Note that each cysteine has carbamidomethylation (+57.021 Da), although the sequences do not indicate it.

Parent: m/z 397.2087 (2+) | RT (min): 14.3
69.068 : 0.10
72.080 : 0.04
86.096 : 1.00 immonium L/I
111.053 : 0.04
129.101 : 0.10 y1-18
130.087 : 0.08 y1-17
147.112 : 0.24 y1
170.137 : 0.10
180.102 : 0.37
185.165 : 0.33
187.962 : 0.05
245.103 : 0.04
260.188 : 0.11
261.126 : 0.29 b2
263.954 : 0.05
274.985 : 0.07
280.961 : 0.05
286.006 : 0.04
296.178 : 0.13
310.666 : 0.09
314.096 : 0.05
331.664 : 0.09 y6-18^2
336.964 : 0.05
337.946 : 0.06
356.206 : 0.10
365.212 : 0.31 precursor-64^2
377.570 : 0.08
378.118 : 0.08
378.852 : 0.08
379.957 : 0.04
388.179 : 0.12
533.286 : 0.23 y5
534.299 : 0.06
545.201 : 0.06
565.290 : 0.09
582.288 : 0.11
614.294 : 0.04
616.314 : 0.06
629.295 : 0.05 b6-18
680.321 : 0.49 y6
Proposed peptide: IM[Oxidation]EGSIK
Probability correct: 85%
Lower-ranked matches: something unlisted, probability 15%
Mods: oxidation on M2; Chemical formula: C33H60N8O12S; Calculated mass: 792.4051 Da; Explained intensity: 52%; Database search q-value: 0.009; From protein: Large ribosomal subunit protein uL10 (rplJ, I3R884); Residues: 151-157; Taxon: Haloferax mediterranei; Neutral mass: 792.403 Da

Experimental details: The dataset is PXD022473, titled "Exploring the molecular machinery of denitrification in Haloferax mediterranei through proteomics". Taxon: Haloferax mediterranei ATCC 33500. Sample details: strain: R-4 (ATCC 33500); material: membrane fraction (detergent micelles); genotype: wild type; treatment: anaerobic with 50 mM nitrate (denitrifying); time: 6 days anaerobic incubation; medium: 20% salt water with 0.5% yeast extract; extract: Triton X-100 solubilised membrane proteins; method: reversed-phase peptide LC, positive ESI QTOF, Auto MS/MS. Digestion was done with trypsin. These are CID spectra.